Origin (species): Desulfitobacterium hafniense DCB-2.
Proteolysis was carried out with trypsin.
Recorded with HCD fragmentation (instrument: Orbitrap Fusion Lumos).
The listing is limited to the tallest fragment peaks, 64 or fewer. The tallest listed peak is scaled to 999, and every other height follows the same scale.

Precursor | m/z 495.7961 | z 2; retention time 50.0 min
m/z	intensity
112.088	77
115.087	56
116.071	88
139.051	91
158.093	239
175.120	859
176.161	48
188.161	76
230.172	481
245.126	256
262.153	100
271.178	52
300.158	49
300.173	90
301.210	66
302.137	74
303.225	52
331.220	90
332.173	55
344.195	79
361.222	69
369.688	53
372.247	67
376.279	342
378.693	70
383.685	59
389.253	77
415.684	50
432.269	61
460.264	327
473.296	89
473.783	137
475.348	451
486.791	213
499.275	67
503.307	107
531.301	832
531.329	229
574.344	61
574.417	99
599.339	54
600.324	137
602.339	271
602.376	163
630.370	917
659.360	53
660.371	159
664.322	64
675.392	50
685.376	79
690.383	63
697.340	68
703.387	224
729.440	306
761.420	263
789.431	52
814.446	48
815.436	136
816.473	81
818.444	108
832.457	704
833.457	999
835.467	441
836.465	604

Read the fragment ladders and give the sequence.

From precursor m/z 495.7961 and charge 2+, the neutral mass comes to 989.578 Da.

y ladder (C-terminus first), start = water + proton (19.018):
y1 175.120: +156.102 = R
y3 389.253: +214.133 = possibly L/I + T (order not shown)
y ion 690.383: +301.130 = a stretch of undetermined residues
The whole peptide (MH+) lies 300.20 above the last y ion, matching A with the terminal +229.16

b series, N-terminal end first, starting from the mass of a proton (1.007):
b1 301.210: +300.203 = A with the terminal +229.16
b2 372.247: +71.037 = A
b3 473.296: +101.049 = T
b4 602.339: +129.043 = E
b5 703.387: +101.048 = T
b6 816.473: +113.086 = L/I
From the final b ion to the whole peptide (MH+ minus water): 156.10 = R

(tmt)-AATETIR is the matched peptide, and its calculated mass is 989.571 Da. The masses do not tell L from I, so that choice is not read from the ladders.

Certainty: 95%
Assignments: y1 = 175.12, y3 = 389.25, y6 = 690.38, b1 = 301.21, b2 = 372.25, b3 = 473.30, b4 = 602.34, b5 = 703.39, b6 = 816.47, y1-NH3 = 158.09, y2-NH3 = 271.18, b5-H2O = 685.38, a4 = 574.34, a5 = 675.39, parent-H2O 2+ = 486.79, imm(R-NH3) = 112.09, cleaved tag = 230.17